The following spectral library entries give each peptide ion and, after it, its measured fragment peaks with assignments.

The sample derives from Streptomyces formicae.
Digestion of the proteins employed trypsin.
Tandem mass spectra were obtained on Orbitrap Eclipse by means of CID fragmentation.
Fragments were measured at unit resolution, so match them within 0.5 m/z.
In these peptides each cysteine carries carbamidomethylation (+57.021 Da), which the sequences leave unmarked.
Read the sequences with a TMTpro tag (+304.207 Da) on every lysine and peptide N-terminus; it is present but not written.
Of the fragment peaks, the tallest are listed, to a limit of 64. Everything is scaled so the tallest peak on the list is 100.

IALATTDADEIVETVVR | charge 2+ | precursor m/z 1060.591
<peaks>
  390.26	14 = a1
  418.30	41 = b1
  489.32	29 = b2
  574.40	9 = a3
  602.37	28 = b3
  673.49	36 = b4
  702.27	11 = y6
  722.35	11
  774.46	9 = b5
  815.47	19 = y7
  914.39	9
  939.51	24
  944.55	59 = y8
  945.44	13 = y8 iso1
  960.01	10
  976.05	15
  980.59	9
  990.59	45 = b7
  1000.22	10
  1003.31	11
  1006.17	15
  1007.31	16
  1008.41	23
  1010.91	10
  1012.14	9
  1012.78	9
  1014.60	9
  1019.74	9
  1025.22	14
  1025.55	10
  1028.59	15
  1029.49	10
  1033.90	24
  1038.52	19
  1040.20	11
  1042.40	49
  1042.95	26
  1043.47	17
  1130.65	57 = y10
  1176.68	30 = b9
  1245.59	14 = y11
  1305.36	9
  1305.77	15 = b10
  1346.68	23 = y12
  1403.69	11
  1418.91	12 = b11
  1447.76	71 = y13
  1448.69	17 = y13 iso1
  1517.89	10 = b12
  1518.77	68 = y14
  1519.77	11 = y14 iso1
  1631.82	42 = y15
  1646.91	16 = b13
  1702.92	100 = y16
  1703.88	17 = y16 iso1
  1815.86	9
  1891.11	12
  1959.96	13
  1960.93	10
  1961.98	20
  1963.01	22
  1964.00	29
  1965.08	19
  1966.13	27
</peaks>
Match probability: 99%